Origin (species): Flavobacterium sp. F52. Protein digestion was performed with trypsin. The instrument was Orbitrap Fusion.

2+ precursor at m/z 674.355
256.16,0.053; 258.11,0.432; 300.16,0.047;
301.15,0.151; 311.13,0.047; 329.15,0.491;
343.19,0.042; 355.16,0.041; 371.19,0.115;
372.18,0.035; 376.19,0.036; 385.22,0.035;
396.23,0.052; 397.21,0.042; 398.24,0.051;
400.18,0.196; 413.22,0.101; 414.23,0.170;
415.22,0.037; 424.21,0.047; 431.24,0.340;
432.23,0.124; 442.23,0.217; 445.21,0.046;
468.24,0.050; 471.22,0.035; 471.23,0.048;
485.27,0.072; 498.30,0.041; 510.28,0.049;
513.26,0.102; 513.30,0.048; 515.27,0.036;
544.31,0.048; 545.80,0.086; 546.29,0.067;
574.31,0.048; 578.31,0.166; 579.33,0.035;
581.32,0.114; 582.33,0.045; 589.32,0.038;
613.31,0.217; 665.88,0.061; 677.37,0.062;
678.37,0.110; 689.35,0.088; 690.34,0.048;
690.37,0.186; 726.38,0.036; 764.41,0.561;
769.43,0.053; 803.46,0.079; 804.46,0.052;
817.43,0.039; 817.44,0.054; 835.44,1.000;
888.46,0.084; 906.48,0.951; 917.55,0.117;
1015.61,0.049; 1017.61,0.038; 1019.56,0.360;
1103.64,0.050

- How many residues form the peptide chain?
  13 residues.

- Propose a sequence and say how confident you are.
  ADAALAASVFHFK
Chance of being right: 0.99
Alternatives: none close

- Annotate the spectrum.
  internal AAL (256.16); b3 (258.11); a4 (301.15); b4-H2O (311.13); b4 (329.15); internal LAAS (343.19); a5 (414.23); b5-H2O (424.21); y3 (431.24); b5 (442.23); internal SVFH (471.23); y9 2+ (510.28); b6 (513.26); y10 2+ (545.80); y4 (578.31); y11 2+ (581.32); y5 (677.37); y6 (764.41); y7-H2O (817.44); y7 (835.44); y8-H2O (888.46); y8 (906.48); y9 (1019.56)

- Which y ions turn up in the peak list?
  y3, y4, y5, y6, y7, y8, y9, y10 and y11.

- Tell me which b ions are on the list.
  b3, b4, b5 and b6.

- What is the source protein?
  Imidazole glycerol phosphate synthase subunit HisF (hisF, A0ABY0LNI6, Flavobacterium anhuiense), residues 219 to 231.